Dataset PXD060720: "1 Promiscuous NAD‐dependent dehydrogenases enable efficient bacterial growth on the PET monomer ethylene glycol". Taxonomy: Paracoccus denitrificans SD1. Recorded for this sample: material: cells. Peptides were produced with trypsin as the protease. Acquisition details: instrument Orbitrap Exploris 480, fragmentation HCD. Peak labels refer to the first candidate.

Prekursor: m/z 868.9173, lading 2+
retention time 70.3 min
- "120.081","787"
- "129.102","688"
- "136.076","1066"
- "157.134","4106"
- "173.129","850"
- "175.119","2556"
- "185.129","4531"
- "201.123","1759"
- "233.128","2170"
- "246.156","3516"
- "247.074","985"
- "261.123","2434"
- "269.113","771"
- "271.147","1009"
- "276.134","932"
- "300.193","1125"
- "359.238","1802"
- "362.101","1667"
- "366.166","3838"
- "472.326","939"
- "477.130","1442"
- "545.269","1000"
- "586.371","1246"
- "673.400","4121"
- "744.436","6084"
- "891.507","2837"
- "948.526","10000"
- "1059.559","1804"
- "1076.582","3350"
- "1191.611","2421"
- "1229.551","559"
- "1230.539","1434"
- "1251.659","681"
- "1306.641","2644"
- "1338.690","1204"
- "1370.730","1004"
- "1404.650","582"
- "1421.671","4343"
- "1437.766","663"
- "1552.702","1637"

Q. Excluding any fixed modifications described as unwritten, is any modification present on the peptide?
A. No, none.

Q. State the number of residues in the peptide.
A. 16 residues in total.

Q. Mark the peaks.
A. {"imm F": 120.081, "a2": 157.134, "y1": 175.119, "b2": 185.129, "y2": 246.156, "int(MD)": 247.074, "int(GFA)": 276.134, "y3": 359.238, "int(MDD)": 362.101, "y4": 472.326, "int(MDDD)": 477.130, "y5": 586.371, "y6": 673.400, "y7": 744.436, "y8": 891.507, "y9": 948.526, "y10-NH3": 1059.559, "y10": 1076.582, "y11": 1191.611, "y12": 1306.641, "y13-NH3": 1404.650, "y13": 1421.671, "y14": 1552.702}

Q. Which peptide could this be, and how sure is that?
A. {"ALMDDDQGFASNLIAR": "99%"}